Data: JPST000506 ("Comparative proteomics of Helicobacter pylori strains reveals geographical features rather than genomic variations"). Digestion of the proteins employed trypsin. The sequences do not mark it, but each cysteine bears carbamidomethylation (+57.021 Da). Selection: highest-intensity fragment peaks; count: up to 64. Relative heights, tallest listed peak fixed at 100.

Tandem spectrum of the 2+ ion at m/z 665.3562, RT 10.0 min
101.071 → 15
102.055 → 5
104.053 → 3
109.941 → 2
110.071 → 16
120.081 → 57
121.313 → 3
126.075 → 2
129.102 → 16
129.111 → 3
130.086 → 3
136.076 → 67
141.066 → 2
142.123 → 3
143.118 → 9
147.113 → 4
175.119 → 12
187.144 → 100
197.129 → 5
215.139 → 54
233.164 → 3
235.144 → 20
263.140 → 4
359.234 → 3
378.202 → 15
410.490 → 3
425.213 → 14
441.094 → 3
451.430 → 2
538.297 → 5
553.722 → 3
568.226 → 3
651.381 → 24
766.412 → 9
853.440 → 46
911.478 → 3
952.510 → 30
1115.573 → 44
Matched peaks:
175.119: y1
425.213: y3
538.297: y4
651.381: y5
766.412: y6
853.440: y7
952.510: y8
1115.573: y9
215.139: b2
378.202: b3
197.129: b2-18
187.144: a2
235.144: int. YV-28
263.140: int. YV
129.111: imm R
136.076: imm Y
Likeliest peptide: TLYVSDLISYR
Confidence: 0.99
Modified residues: none | Elemental formula: C61H96N14O19 | Calculated mass: 1328.6976 Da | Precursor mass error: +0.2 ppm | Explained intensity: 73% | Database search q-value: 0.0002 | Organism: Helicobacter pylori | Neutral mass: 1328.698 Da | Order taken from the database: T1-L2, S9-Y10